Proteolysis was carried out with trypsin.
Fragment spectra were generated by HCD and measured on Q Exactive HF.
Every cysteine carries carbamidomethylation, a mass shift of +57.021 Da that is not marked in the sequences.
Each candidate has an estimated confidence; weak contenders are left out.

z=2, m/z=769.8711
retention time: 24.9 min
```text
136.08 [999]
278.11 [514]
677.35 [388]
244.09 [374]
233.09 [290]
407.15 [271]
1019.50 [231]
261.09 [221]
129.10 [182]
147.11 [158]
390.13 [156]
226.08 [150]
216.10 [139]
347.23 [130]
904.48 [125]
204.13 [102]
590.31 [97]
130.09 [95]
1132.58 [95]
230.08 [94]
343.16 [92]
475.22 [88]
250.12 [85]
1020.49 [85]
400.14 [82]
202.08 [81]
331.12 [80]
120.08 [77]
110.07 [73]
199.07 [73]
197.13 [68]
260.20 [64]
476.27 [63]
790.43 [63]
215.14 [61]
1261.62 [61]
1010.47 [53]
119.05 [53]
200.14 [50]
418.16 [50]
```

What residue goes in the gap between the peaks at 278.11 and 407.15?
Spacing 129.04 -> glutamate (E), residue mass 129.04.

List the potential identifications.
YNEIDNISNESIK
Posterior probability: 99%

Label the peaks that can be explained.
136.08 -> immonium Y, 278.11 -> b2, 677.35 -> y6, 244.09 -> internal NE, 407.15 -> b3, 1019.50 -> y9, 261.09 -> b2-NH3, 129.10 -> y1-H2O, 147.11 -> y1, 390.13 -> b3-NH3, 226.08 -> internal NE-H2O, 216.10 -> internal NE-CO, 347.23 -> y3, 904.48 -> y8, 590.31 -> y5, 130.09 -> y1-NH3, 1132.58 -> y10, 230.08 -> internal DN, 343.16 -> internal IDN, 250.12 -> a2, 202.08 -> internal SN, 331.12 -> internal SNE, 260.20 -> y2, 476.27 -> y4, 790.43 -> y7, 1261.62 -> y11, 418.16 -> internal SNES